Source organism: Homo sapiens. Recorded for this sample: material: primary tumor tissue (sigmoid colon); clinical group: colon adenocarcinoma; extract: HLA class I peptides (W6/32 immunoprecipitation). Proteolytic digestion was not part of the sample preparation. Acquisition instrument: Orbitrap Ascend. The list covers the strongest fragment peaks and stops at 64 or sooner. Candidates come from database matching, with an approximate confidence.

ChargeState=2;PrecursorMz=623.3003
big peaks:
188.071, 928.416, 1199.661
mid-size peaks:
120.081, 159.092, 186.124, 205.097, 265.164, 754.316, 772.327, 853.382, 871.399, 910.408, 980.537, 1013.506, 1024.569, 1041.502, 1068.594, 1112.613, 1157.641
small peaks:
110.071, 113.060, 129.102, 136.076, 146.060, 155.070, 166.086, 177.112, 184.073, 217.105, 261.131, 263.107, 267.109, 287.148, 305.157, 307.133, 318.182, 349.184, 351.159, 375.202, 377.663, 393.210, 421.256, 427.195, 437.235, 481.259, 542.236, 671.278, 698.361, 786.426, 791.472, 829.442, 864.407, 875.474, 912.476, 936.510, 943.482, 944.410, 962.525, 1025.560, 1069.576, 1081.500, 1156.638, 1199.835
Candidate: HEFQETVGLW [0.99]
Modified residues: none
Molecular formula: C58H80N14O17
Bonds covered: 7 of 9
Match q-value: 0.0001
Species: Homo sapiens
Precursor neutral mass: 1244.586 Da
Residues the ladder does not order: H1-E2, F3-Q4
Marked peaks: {"110.071": "H immonium", "120.081": "F immonium", "159.092": "W immonium", "205.097": "y1", "267.109": "b2", "318.182": "y2", "375.202": "y3", "377.663": "b6-H2O^2", "427.195": "b7-H2O^2", "542.236": "b4", "671.278": "b5", "754.316": "b6-H2O", "772.327": "b6", "853.382": "b7-H2O", "871.399": "b7", "910.408": "b8-H2O", "928.416": "b8", "1013.506": "a9", "1041.502": "b9"}